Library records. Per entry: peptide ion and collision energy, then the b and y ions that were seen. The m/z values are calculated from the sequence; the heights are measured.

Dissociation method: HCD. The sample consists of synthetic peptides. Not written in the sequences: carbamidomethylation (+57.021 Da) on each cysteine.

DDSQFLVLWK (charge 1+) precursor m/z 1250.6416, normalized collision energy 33
147.113 (12) "y(1)"
231.061 (9) "b(2)"
318.093 (6) "b(3)"
333.192 (36) "y(2)"
446.152 (31) "b(4)"
446.276 (46) "y(3)"
545.345 (25) "y(4)"
593.220 (100) "b(5)"
658.429 (13) "y(5)"
706.304 (75) "b(6)"
805.373 (43) "b(7)"
805.497 (5) "y(6)"
918.457 (10) "b(8)"
1104.536 (6) "b(9)"

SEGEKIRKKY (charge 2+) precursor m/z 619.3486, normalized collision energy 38
217.082 (79) "b(2)"
274.103 (30) "b(3)"
310.176 (36) "y(2)"
511.311 (79) "y(8)^2"
528.812 (76) "b(9)^2"
594.372 (34) "y(4)"
707.456 (57) "y(5)"
835.551 (67) "y(6)"
928.521 (23) "b(8)"
1021.615 (100) "y(8)"

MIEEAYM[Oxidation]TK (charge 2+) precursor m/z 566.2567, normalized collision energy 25
147.113 (1) "y(1)"
245.132 (50) "b(2)"
248.160 (4) "y(2)"
315.152 (2) "y(5)^2"
374.174 (11) "b(3)"
379.673 (1) "y(6)^2"
395.196 (7) "y(3)"
444.194 (3) "y(7)^2"
500.736 (7) "y(8)^2"
503.217 (4) "b(4)"
558.259 (15) "y(4)"
574.254 (2) "b(5)"
629.296 (19) "y(5)"
737.317 (1) "b(6)"
758.339 (27) "y(6)"
884.353 (1) "b(7)"
887.382 (100) "y(7)"
985.401 (1) "b(8)"
1000.466 (12) "y(8)"

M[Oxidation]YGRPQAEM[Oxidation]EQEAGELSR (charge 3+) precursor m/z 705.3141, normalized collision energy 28
175.119 (7) "y(1)"
262.151 (13) "y(2)"
311.106 (11) "b(2)"
316.672 (1) "y(6)^2"
368.127 (2) "b(3)"
375.174 (7) "b(6)^2"
375.235 (19) "y(3)"
410.692 (8) "b(7)^2"
475.213 (19) "b(8)^2"
504.278 (10) "y(4)"
524.229 (26) "b(4)"
548.731 (27) "b(9)^2"
561.299 (77) "y(5)"
583.261 (7) "y(10)^2"
613.252 (21) "b(10)^2"
621.281 (2) "b(5)"
632.336 (100) "y(6)"
677.282 (16) "b(11)^2"
683.301 (4) "y(12)^2"
741.803 (18) "b(12)^2"
749.340 (19) "b(6)"
761.379 (91) "y(7)"
777.322 (5) "b(13)^2"
795.857 (9) "y(14)^2"
805.832 (2) "b(14)^2"
820.377 (18) "b(7)"
873.907 (1) "y(15)^2"
889.437 (39) "y(8)"
902.418 (35) "y(16)^2"
949.420 (35) "b(8)"
983.950 (9) "y(17)^2"
1018.480 (31) "y(9)"
1096.455 (13) "b(9)"
1165.515 (7) "y(10)"
1225.498 (12) "b(10)"
1294.558 (2) "y(11)"
1353.556 (2) "b(11)"
1365.595 (3) "y(12)"

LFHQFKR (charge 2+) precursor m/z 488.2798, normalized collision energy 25
175.119 (17) "y(1)"
261.160 (6) "b(2)"
358.204 (100) "y(5)^2"
398.219 (17) "b(3)"
431.738 (34) "y(6)^2"
450.282 (9) "y(3)"
526.277 (4) "b(4)"
578.341 (24) "y(4)"
673.346 (2) "b(5)"
715.400 (29) "y(5)"
801.441 (2) "b(6)"
862.468 (2) "y(6)"

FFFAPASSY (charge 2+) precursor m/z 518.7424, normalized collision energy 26
182.081 (100) "y(1)"
269.113 (50) "y(2)"
295.144 (29) "b(2)"
356.145 (5) "y(3)"
442.213 (27) "b(3)"
513.250 (15) "b(4)"
524.235 (40) "y(5)"
595.272 (4) "y(6)"
610.302 (5) "b(5)"
681.340 (5) "b(6)"
742.341 (4) "y(7)"
768.372 (7) "b(7)"

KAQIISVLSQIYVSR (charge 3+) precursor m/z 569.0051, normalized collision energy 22
175.119 (5) "y(1)"
262.151 (11) "y(2)"
319.187 (4) "y(5)^2"
361.219 (18) "y(3)"
370.737 (4) "b(7)^2"
383.216 (5) "y(6)^2"
426.732 (19) "y(7)^2"
427.279 (28) "b(8)^2"
441.282 (4) "b(4)"
470.795 (16) "b(9)^2"
483.274 (4) "y(8)^2"
524.283 (100) "y(4)"
534.824 (19) "b(10)^2"
554.366 (6) "b(5)"
591.366 (20) "b(11)^2"
637.367 (47) "y(5)"
641.398 (10) "b(6)"
740.466 (53) "b(7)"
765.425 (21) "y(6)"
852.457 (41) "y(7)"
853.551 (22) "b(8)"
940.583 (5) "b(9)"
965.541 (5) "y(8)"
1068.641 (26) "b(10)"

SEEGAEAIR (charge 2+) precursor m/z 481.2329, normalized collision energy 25
175.119 (10) "y(1)"
217.082 (92) "b(2)"
280.164 (1) "y(5)^2"
288.203 (8) "y(2)"
308.674 (1) "y(6)^2"
346.124 (16) "b(3)"
359.240 (17) "y(3)"
373.196 (7) "y(7)^2"
403.146 (3) "b(4)"
437.717 (2) "y(8)^2"
474.183 (3) "b(5)"
488.283 (22) "y(4)"
559.320 (12) "y(5)"
603.226 (1) "b(6)"
616.341 (66) "y(6)"
674.263 (1) "b(7)"
745.384 (100) "y(7)"
874.427 (1) "y(8)"

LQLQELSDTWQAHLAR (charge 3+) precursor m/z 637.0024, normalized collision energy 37
175.119 (14) "y(1)"
242.150 (100) "b(2)"
246.156 (18) "y(2)"
248.653 (3) "y(4)^2"
284.172 (1) "y(5)^2"
348.201 (1) "y(6)^2"
355.234 (7) "b(3)"
359.240 (18) "y(3)"
483.293 (1) "b(4)"
491.764 (8) "y(8)^2"
496.299 (30) "y(4)"
549.278 (4) "y(9)^2"
567.336 (43) "y(5)"
592.794 (9) "y(10)^2"
612.335 (1) "b(5)"
649.336 (4) "y(11)^2"
695.395 (34) "y(6)"
713.857 (2) "y(12)^2"
725.419 (1) "b(6)"
777.887 (1) "y(13)^2"
834.429 (1) "y(14)^2"
881.474 (21) "y(7)"
982.522 (19) "y(8)"
1097.549 (12) "y(9)"
1184.581 (27) "y(10)"
1297.665 (9) "y(11)"
1426.707 (8) "y(12)"
1554.766 (1) "y(13)"